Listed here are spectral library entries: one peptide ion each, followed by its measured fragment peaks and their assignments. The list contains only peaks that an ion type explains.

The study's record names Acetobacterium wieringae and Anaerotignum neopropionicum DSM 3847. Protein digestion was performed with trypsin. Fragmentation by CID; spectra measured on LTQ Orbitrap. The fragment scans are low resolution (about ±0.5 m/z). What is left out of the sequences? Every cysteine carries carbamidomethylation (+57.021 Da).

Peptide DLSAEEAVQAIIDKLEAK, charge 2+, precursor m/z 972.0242
pk 460.3 22 "y4"
pk 588.5 74 "y5"
pk 698.3 25 "b7-H2O"
pk 703.5 32 "y6"
pk 714.7 19 "y13++"
pk 716.0 28 "b7"
pk 779.3 32 "y14++"
pk 797.4 20 "b8-H2O"
pk 814.5 31 "y15++"
pk 815.2 52 "b8"
pk 816.5 65 "y7"
pk 817.4 21 "y7 isotope"
pk 858.2 71 "y16++"
pk 914.7 58 "y17++"
pk 929.5 70 "y8"
pk 963.2 45 "prec-H2O++"
pk 1000.6 68 "y9"
pk 1001.6 23 "y9 isotope"
pk 1014.5 71 "b10"
pk 1128.5 100 "y10"
pk 1129.6 32 "y10 isotope"
pk 1227.8 54 "y11"
pk 1228.7 19 "y11 isotope"
pk 1240.5 16 "b12"
pk 1298.6 78 "y12"
pk 1299.7 36 "y12 isotope"
pk 1427.7 52 "y13"
pk 1428.9 24 "y13 isotope"
pk 1556.8 28 "y14"
pk 1557.8 19 "y14 isotope"
pk 1596.9 26 "b15"
pk 1708.7 18 "b16-NH3"
pk 1725.7 55 "b16"
pk 1726.6 37 "b16 isotope"
Estimated probability: 99%

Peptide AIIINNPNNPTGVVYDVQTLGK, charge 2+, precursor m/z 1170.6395
pk 639.2 15 "b6"
pk 760.4 23 "y7"
pk 908.6 19 "y17++"
pk 923.4 42 "y8"
pk 947.3 28 "b9-NH3"
pk 964.4 27 "b9"
pk 1022.0 29 "y19++"
pk 1022.6 61 "y9"
pk 1078.7 9 "y20++"
pk 1121.5 18 "y10"
pk 1145.6 14 "b11-NH3"
pk 1301.6 14 "b13-NH3"
pk 1318.4 26 "b13"
pk 1376.6 100 "y13"
pk 1377.7 37 "y13 isotope"
pk 1400.6 18 "b14-NH3"
pk 1417.6 21 "b14"
pk 1490.6 18 "y14"
pk 1580.5 8 "b15"
pk 1695.6 10 "b16"
pk 1701.6 82 "y16"
pk 1794.6 12 "b17"
pk 1795.5 12 "b17 isotope"
pk 1815.9 16 "y17"
pk 1816.9 12 "y17 isotope"
pk 1922.6 11 "b18"
Estimated probability: 99%

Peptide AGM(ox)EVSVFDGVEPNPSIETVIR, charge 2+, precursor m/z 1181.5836
pk 488.4 4 "y4"
pk 617.5 12 "y5"
pk 672.2 6 "b7-H2O"
pk 690.1 6 "b7"
pk 730.5 4 "y6"
pk 914.4 25 "y8"
pk 915.6 6 "y8 isotope"
pk 952.3 11 "b9"
pk 1090.3 16 "b11-H2O"
pk 1091.3 7 "b11-H2O isotope"
pk 1108.3 29 "b11"
pk 1109.4 6 "b11 isotope"
pk 1125.6 100 "y10"
pk 1126.6 27 "y10 isotope"
pk 1236.4 6 "y11-H2O"
pk 1237.3 38 "b12"
pk 1254.7 61 "y11"
pk 1255.8 18 "y11 isotope"
pk 1410.8 30 "y13"
pk 1411.9 8 "y13 isotope"
pk 1448.4 13 "b14"
pk 1525.7 19 "y14"
pk 1526.8 4 "y14 isotope"
pk 1673.0 29 "y15"
pk 1674.0 6 "y15 isotope"
pk 1745.7 11 "b17"
pk 1746.6 5 "b17 isotope"
pk 1771.8 4 "y16"
pk 1858.7 8 "y17"
pk 1859.7 5 "y17 isotope"
pk 1874.8 5 "b18"
Estimated probability: 99%

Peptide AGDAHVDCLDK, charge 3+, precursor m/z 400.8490
pk 129.1 2 "b2"
pk 443.8 3 "y7++"
pk 479.4 20 "y8++"
pk 537.0 66 "y9++"
pk 556.4 3 "y10-H2O++"
pk 565.6 100 "y10++"
pk 650.4 2 "y5"
pk 651.4 1 "y5 isotope"
pk 749.5 2 "y6"
Estimated probability: 99%

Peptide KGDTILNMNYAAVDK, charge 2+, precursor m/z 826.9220
pk 262.2 27 "y2"
pk 503.4 18 "y5"
pk 610.5 14 "b6-H2O"
pk 628.2 19 "b6"
pk 742.2 15 "b7"
pk 780.5 27 "y7"
pk 818.2 68 "prec-H2O++"
pk 873.5 20 "b8"
pk 1025.5 86 "y9"
pk 1026.7 18 "y9 isotope"
pk 1138.4 100 "y10"
pk 1150.5 30 "b10"
pk 1221.7 23 "b11"
pk 1292.4 52 "b12"
pk 1293.5 21 "b12 isotope"
pk 1352.6 31 "y12"
pk 1373.8 15 "b13-H2O"
pk 1391.7 75 "b13"
pk 1506.6 29 "b14"
pk 1524.5 57 "y14"
Estimated probability: 99%

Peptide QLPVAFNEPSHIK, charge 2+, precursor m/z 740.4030
pk 492.2 4 "b5-NH3"
pk 581.4 7 "y5"
pk 619.9 37 "y11++"
pk 710.4 3 "y6"
pk 731.8 100 "prec-H2O++"
pk 824.4 8 "y7"
pk 882.6 2 "b8-NH3"
pk 971.7 8 "y8"
pk 1042.5 5 "y9"
pk 1238.7 14 "y11"
Estimated probability: 99%